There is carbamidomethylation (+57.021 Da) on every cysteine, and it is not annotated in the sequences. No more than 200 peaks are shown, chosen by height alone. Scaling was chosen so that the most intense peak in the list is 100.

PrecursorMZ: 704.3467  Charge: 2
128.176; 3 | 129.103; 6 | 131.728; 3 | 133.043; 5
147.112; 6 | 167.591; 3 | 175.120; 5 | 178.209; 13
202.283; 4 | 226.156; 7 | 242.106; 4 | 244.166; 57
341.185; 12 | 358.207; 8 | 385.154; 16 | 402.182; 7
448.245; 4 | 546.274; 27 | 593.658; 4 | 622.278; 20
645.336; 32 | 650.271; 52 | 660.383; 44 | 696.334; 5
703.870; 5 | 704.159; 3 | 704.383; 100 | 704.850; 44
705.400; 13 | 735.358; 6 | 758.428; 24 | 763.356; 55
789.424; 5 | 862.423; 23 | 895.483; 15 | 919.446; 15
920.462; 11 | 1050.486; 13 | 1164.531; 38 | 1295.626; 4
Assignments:
147.112: y(1)
244.166: y(2)
358.207: y(3)
546.274: y(5)
645.336: y(6)
758.428: y(7)
895.483: y(8)
448.245: y(8)^2+
385.154: b(3)
650.271: b(5)
763.356: b(6)
862.423: b(7)
919.446: b(8)
1050.486: b(9)
1164.531: b(10)
129.103: y(1)-H2O
226.156: y(2)-H2O
341.185: y(3)-NH3
622.278: a(5)
735.358: a(6)
402.182: internal LCQ
133.043: imm C(cam)
Candidate: [Gln->pyro-Glu]-QLCQHIVGMNPK (prob. 99%)
Mass error: -0.7 ppm | Intensity explained: 62% | Cleavages seen: 9 of 11 | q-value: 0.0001 | From protein: Elongation factor Ts, mitochondrial (LOC113493195, A0A7E5VEY4)

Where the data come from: The study's record names Spodoptera frugiperda and Trichoplusia ni. Proteins were cut into peptides with trypsin. Multiply charged fragments may be listed at their singly charged m/z, since the data were charge-deconvoluted.